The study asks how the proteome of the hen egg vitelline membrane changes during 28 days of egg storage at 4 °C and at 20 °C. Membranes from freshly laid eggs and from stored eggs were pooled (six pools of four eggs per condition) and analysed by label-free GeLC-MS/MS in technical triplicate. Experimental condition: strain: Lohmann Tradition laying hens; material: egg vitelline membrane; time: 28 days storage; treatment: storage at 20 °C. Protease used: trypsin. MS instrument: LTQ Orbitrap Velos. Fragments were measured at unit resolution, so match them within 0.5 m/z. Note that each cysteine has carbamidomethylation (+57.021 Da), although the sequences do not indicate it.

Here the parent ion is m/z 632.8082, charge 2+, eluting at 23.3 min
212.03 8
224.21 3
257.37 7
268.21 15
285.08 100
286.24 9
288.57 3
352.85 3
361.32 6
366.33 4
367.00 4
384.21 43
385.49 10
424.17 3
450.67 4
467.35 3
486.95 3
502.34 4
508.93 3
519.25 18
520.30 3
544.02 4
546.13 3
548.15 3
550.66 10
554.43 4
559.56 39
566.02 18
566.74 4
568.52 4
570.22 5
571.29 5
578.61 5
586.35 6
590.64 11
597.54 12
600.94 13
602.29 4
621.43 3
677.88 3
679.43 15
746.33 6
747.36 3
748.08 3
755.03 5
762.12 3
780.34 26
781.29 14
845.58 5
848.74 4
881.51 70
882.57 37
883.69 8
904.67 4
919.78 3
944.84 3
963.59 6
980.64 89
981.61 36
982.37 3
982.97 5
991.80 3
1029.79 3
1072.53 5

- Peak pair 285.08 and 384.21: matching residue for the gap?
  The distance between the peaks is 99.13, which fits the residue mass of valine (V), 99.07.

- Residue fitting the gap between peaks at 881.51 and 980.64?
  The step is 99.13; valine (V) has residue mass 99.07 and matches it.

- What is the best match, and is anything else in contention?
  1. FHVTTCGTSVR: firm, 99%

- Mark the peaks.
  361.32 [y3], 519.25 [y5], 679.43 [y6], 780.34 [y7], 881.51 [y8], 980.64 [y9], 559.56 [y10²⁺], 285.08 [b2], 384.21 [b3], 586.35 [b5], 746.33 [b6], 502.34 [y5-NH3], 366.33 [b3-H2O], 467.35 [b4-H2O], 1072.53 [b10-H2O], 520.30 [y5 M+1], 747.36 [b6 M+1], 781.29 [y7 M+1], 882.57 [y8 M+1], 981.61 [y9 M+1]